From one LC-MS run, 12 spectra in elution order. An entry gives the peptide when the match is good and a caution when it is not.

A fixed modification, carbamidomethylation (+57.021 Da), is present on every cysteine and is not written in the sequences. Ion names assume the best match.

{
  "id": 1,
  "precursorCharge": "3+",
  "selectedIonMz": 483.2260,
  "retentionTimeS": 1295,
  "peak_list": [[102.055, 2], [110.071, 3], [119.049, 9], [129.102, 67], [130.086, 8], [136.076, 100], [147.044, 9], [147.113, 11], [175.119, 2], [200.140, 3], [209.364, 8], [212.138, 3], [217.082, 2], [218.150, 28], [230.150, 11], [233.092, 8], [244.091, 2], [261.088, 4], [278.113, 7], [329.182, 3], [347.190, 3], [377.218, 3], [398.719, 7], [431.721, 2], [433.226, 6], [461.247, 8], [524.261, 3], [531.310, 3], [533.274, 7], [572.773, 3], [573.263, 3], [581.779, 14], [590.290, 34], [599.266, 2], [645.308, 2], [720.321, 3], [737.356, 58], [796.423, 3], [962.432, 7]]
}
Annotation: -
Peptide candidates: no confident match
Observed mass: 1446.656 Da

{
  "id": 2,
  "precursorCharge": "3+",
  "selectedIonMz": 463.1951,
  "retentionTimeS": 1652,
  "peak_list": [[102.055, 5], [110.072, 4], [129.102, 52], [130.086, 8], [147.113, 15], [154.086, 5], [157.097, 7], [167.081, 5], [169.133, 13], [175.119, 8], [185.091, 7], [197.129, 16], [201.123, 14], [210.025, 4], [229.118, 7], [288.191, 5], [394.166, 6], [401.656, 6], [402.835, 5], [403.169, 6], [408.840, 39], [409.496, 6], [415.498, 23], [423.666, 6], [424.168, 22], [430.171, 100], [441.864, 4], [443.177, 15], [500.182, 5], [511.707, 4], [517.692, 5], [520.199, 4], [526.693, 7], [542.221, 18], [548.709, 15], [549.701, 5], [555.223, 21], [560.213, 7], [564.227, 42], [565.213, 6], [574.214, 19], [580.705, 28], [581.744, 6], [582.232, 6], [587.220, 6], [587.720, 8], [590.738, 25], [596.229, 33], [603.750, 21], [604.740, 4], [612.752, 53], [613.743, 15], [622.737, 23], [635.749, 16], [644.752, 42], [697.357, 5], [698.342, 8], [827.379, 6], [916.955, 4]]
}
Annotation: -
Peptide candidates: none found
Observed mass: 1386.563 Da

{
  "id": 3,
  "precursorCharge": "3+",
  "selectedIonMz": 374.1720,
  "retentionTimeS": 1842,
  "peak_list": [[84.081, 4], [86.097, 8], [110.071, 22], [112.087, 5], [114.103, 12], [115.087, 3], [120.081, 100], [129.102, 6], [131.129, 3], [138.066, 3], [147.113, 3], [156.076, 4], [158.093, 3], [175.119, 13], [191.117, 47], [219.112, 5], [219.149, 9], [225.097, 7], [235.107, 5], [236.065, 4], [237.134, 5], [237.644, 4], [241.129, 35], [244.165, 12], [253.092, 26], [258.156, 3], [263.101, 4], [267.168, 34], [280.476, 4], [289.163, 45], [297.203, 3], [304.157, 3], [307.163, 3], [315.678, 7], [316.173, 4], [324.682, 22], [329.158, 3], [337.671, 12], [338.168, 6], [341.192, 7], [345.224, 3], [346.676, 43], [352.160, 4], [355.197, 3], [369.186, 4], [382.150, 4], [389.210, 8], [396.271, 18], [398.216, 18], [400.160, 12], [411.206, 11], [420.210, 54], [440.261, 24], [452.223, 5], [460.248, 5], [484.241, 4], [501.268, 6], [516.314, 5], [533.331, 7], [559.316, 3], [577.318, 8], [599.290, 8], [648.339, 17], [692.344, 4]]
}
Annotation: -
Peptide candidates: no confident match
Observed mass: 1119.494 Da

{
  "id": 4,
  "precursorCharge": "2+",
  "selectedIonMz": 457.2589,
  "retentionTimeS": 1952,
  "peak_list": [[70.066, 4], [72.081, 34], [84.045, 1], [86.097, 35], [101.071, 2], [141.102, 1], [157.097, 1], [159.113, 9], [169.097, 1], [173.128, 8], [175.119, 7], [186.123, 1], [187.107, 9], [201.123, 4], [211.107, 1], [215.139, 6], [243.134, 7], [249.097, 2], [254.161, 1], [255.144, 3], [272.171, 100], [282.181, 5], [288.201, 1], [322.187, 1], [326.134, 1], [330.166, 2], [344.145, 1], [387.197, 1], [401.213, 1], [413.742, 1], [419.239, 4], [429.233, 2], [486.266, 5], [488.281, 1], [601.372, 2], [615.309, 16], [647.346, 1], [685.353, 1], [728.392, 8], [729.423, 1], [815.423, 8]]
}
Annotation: imm P at 70.066; imm E-18 at 84.045; imm L/I at 86.097; imm Q at 101.071; a2 at 157.097; y1 at 175.119; y2 at 288.201; y7^2 at 413.742; y4 at 488.281; y6 at 729.423
Peptide candidates:
#1 SPQLAELR	probable
Elemental formula: C39H68N12O13
Observed mass: 912.503 Da
Stretches of unproven order: Q3-L4, A5-E6
Likely co-fragmented peptide: VSIEVDPR, 2+, precursor 457.75. Ions: b2 at 187.107; y2 at 272.171; y3 at 387.197; b4 at 429.233; y4 at 486.266; y5 at 615.309; y6 at 728.392; y7 at 815.423

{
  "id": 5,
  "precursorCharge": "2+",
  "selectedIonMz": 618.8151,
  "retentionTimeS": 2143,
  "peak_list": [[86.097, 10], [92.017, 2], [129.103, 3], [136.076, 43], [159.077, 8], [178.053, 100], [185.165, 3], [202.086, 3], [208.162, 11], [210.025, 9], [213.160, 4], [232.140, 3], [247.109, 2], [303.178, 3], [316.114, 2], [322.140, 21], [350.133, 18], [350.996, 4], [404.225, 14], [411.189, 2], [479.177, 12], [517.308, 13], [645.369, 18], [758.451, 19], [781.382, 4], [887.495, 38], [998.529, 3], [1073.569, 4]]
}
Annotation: -
Peptide candidates: not identified
Observed mass: 1235.616 Da

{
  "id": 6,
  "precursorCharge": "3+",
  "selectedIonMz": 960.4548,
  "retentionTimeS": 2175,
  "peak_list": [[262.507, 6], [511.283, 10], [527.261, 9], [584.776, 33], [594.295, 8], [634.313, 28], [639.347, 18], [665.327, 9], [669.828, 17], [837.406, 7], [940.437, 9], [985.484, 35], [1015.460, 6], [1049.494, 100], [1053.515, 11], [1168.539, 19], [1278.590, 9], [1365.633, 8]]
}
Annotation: -
Peptide candidates: unidentified
Observed mass: 2878.343 Da

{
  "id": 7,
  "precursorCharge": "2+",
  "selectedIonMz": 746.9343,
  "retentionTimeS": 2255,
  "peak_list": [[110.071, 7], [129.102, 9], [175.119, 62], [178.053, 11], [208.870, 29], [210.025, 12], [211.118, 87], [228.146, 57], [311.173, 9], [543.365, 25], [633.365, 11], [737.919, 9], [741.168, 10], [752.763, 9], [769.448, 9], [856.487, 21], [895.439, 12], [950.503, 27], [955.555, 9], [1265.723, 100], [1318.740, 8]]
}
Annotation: -
Peptide candidates: none found
Observed mass: 1491.854 Da

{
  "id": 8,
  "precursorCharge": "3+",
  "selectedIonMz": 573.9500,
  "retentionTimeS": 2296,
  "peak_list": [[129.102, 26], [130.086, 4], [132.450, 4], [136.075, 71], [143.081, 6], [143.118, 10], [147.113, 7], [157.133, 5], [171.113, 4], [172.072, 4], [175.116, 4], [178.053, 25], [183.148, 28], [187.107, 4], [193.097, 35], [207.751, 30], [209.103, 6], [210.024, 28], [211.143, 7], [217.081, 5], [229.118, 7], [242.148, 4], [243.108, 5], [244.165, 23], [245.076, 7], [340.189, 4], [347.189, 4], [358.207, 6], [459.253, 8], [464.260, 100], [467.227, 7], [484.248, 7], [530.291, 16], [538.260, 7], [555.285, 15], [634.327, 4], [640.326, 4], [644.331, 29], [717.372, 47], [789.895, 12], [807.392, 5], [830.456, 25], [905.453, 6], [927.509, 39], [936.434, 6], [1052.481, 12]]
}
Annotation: -
Peptide candidates: unidentified
Observed mass: 1718.828 Da
Several fragments fit a peptide of similar m/z: NGAQLAIDEYNATNPK, 3+, precursor 573.62. Ions: y1 at 147.113; b2 at 172.072; b3 at 243.108; y2 at 244.165; y3 at 358.207; y4 at 459.253; b5 at 484.248; y5 at 530.291; b6 at 555.285; y6 at 644.331

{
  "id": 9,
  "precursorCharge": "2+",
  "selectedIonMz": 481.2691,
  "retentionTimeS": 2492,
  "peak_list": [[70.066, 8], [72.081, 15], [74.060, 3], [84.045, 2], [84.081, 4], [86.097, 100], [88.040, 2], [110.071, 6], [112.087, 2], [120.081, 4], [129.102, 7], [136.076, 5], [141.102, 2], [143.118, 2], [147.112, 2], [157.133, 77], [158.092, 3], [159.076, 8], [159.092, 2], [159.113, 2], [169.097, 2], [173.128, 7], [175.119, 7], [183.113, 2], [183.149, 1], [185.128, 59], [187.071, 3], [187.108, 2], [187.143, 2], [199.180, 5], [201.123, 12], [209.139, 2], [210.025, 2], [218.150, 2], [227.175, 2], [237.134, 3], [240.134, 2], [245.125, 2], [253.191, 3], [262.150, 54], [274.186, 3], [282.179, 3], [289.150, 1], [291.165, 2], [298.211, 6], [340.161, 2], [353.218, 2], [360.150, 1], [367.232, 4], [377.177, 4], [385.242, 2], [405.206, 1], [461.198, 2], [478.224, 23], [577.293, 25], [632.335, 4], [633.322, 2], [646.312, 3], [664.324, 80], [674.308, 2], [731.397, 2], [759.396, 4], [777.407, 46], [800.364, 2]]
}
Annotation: -
Peptide candidates: no confident match
Observed mass: 960.524 Da

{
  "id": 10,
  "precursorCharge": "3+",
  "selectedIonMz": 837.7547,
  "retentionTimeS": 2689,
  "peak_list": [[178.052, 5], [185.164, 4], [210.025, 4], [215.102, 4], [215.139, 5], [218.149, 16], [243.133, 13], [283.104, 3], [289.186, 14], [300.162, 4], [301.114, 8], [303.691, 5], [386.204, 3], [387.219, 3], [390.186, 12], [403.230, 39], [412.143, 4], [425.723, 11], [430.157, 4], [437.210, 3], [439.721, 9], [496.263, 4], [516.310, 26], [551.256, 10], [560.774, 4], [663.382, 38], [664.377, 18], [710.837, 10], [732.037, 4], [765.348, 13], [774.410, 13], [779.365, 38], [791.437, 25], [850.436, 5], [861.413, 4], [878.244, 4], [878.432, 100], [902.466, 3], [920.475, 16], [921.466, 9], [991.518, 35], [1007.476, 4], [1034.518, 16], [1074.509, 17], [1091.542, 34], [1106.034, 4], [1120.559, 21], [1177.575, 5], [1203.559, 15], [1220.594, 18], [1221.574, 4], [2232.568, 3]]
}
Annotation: -
Peptide candidates: no confident match
Observed mass: 2510.242 Da

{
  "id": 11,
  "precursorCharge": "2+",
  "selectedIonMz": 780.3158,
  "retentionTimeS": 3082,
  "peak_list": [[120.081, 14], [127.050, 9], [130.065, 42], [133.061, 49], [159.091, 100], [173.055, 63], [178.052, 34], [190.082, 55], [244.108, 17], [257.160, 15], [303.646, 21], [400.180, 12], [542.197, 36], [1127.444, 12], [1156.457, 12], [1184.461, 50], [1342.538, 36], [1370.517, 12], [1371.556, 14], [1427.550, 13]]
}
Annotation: -
Peptide candidates: no reliable match
Observed mass: 1558.617 Da

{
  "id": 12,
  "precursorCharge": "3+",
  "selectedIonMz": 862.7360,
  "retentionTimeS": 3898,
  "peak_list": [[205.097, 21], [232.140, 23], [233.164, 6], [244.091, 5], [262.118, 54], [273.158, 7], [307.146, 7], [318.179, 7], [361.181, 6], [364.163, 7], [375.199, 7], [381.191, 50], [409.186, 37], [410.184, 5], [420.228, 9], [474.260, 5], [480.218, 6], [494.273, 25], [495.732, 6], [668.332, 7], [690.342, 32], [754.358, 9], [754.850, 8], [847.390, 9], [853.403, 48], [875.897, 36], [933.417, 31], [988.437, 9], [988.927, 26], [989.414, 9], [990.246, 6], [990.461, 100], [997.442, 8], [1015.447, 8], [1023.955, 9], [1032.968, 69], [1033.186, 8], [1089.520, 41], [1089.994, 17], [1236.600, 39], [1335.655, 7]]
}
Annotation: -
Peptide candidates: unidentified
Observed mass: 2585.186 Da

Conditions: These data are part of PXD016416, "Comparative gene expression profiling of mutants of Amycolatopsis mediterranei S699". This sample is of Amycolatopsis mediterranei S699 origin. Sample conditions: material: cells. Digestion was done with trypsin. Instrument for these spectra: Q Exactive.